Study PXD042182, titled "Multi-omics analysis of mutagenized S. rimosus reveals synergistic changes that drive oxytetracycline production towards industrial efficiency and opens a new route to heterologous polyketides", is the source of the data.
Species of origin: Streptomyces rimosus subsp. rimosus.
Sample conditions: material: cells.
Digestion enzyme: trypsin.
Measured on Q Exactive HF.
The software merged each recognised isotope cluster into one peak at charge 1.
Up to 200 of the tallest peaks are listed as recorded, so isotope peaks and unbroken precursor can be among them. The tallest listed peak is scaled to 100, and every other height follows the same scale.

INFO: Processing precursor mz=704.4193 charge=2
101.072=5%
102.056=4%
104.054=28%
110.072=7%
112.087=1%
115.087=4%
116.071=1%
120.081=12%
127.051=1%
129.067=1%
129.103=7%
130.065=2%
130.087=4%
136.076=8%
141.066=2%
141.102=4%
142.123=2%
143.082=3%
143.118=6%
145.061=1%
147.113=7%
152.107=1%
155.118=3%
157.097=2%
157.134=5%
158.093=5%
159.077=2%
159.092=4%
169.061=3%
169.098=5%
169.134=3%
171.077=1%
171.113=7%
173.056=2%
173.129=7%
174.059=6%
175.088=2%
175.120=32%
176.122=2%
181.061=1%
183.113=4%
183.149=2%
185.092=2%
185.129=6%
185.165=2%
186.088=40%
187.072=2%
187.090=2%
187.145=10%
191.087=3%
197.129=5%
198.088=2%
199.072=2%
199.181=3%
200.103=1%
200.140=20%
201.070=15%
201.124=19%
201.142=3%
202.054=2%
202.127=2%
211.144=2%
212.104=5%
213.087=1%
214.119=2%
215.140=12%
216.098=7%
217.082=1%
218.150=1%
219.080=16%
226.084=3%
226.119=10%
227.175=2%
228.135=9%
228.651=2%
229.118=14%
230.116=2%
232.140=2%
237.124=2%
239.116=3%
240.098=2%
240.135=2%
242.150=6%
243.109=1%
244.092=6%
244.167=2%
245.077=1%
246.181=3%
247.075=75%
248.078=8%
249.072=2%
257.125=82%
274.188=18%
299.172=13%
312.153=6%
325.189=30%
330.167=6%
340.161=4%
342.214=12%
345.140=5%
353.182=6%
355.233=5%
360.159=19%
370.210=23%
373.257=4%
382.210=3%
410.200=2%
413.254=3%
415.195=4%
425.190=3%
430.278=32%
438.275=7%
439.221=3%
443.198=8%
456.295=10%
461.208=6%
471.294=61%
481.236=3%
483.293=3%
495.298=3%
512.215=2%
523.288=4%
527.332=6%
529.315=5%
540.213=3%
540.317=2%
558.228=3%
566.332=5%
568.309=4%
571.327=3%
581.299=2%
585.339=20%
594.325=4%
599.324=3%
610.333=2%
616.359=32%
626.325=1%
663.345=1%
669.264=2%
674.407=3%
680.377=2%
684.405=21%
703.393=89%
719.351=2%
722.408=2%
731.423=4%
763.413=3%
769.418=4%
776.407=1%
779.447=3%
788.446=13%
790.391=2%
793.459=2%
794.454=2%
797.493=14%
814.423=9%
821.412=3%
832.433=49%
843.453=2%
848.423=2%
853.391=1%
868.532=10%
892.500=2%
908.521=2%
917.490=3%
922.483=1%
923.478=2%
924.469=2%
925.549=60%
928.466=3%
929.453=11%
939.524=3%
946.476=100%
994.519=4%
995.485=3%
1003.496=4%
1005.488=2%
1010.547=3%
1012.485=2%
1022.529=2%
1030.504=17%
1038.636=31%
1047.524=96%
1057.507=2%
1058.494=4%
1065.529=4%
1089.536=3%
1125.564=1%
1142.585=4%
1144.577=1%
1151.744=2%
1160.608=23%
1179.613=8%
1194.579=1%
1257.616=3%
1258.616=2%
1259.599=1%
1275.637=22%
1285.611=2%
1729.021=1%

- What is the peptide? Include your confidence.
  #1 ANALLGAIVNPQVK - 0.99

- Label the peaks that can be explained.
  257.125 b3, 471.294 y4, 925.549 y9, 186.088 b2, 1038.636 y10, 325.189 int. PQV, 370.210 b4, 684.405 y6, 585.339 y5, 797.493 y7, 299.172 int. NAL, 342.214 a4, 868.532 y8, 129.103 y1-H2O, 147.113 y1, 242.150 int. LGA, 353.182 b4-NH3, 158.093 a2, 101.072 Q immonium, 355.233 int. ALLG, 594.325 b7-NH3, 568.309 y5-NH3, 340.161 int. NPQ, 523.288 b6-NH3, 130.087 y1-NH3, 169.061 b2-NH3, 246.181 y2, 483.293 b5, 239.116 b3-H2O, 187.090 b2 iso1, 540.317 b6, 240.098 b3-NH3, 908.521 y9-NH3